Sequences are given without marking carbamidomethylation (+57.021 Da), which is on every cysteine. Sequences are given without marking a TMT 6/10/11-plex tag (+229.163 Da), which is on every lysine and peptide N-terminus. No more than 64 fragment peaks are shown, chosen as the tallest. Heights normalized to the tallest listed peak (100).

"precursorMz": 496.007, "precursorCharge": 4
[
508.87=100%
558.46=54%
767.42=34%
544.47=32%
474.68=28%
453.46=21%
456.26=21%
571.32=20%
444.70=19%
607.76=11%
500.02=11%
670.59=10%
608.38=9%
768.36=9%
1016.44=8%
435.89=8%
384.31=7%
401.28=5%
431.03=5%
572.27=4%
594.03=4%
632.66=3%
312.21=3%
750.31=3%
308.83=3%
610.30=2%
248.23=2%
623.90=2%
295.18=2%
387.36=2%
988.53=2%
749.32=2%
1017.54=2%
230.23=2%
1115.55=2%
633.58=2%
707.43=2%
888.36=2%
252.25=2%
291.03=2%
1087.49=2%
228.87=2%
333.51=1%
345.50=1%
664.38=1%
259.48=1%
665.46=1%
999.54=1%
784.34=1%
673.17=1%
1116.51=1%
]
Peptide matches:
* DRDGQSQVVPVDGSHR [firm, 99%]
Modified residues: only the fixed ones
Chemical formula: C78[13C]4H134N27[15N]O29
Monoisotopic mass: 1979.9976 Da
Intensity explained: 74%
Bond coverage: 9 of 15
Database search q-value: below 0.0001
Measured neutral mass: 1979.999 Da
Order not shown by the fragments: D1-D3, G4-Q5, P10-V11, G13-S14, H15-R16
What each peak is: {"y2": 312.21, "y4": 456.26, "y5": 571.32, "y7": 767.42, "y7^2": 384.31, "b3^2": 308.83, "b5^2": 401.28, "b6^2": 444.70, "b7": 1016.44, "b7^2": 508.87, "b8": 1115.55, "b8^2": 558.46, "b9^2": 607.76, "y2-17": 295.18, "y7-18": 749.32, "y7-17": 750.31, "b7-18^2": 500.02, "a7": 988.53, "y9-17^2 or y9-18^2": 474.68, "y5 13C": 572.27, "y7 13C": 768.36, "b7 13C": 1017.54, "b8 13C": 1116.51}

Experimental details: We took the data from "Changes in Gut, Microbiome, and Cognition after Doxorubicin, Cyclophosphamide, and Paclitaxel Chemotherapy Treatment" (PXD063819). Species sampled: Mus musculus. The sample was digested using trypsin. Instrument: Orbitrap Eclipse. Low-resolution MS/MS; allow 0.5 m/z on fragment masses.